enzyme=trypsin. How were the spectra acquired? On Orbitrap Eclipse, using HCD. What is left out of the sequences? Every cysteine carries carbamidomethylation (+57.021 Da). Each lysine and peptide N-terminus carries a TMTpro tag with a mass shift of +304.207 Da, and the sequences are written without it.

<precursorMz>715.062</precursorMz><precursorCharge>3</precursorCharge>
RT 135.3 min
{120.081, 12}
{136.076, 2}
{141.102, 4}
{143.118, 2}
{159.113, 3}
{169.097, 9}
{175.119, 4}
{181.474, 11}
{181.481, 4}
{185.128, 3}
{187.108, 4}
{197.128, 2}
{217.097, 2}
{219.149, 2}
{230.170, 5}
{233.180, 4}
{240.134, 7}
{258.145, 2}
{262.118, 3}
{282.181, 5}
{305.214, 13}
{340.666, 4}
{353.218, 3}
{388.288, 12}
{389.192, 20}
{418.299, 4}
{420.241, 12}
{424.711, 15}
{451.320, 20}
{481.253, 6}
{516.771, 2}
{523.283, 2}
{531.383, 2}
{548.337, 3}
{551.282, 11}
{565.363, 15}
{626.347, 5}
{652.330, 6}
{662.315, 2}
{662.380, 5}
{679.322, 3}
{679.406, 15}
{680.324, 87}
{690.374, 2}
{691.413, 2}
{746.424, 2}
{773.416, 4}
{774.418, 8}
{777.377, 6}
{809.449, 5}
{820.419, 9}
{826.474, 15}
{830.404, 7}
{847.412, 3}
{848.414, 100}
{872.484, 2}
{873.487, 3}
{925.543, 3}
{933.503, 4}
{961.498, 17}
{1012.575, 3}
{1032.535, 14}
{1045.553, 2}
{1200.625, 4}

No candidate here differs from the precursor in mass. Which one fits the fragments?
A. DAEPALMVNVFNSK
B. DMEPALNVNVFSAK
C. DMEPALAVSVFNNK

C, namely DMEPALAVSVFNNK. For the b and y ions, the match counts are 4 for A, 7 for B and 13 for C.

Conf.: 99%
Fragment matches: 120.081 = imm F, 141.102 = int PA-CO, 159.113 = int VS-CO, 169.097 = int PA, 185.128 = int AL, 187.108 = int VS, 240.134 = int AVS-H2O, 258.145 = int AVS, 262.118 = int FN, 282.181 = int PAL, 305.214 = intact tag, 353.218 = int PALA, 420.241 = b1, 451.320 = y1, 523.283 = a2, 548.337 = y2-NH3, 551.282 = b2, 565.363 = y2, 652.330 = a3, 662.315 = b3-H2O, 662.380 = y3-NH3, 679.406 = y3, 680.324 = b3, 777.377 = b4, 809.449 = y4-NH3, 820.419 = a5, 826.474 = y4, 830.404 = b5-H2O, 848.414 = b5, 925.543 = y5, 933.503 = a6, 961.498 = b6, 1012.575 = y6, 1032.535 = b7, 1200.625 = b9-H2O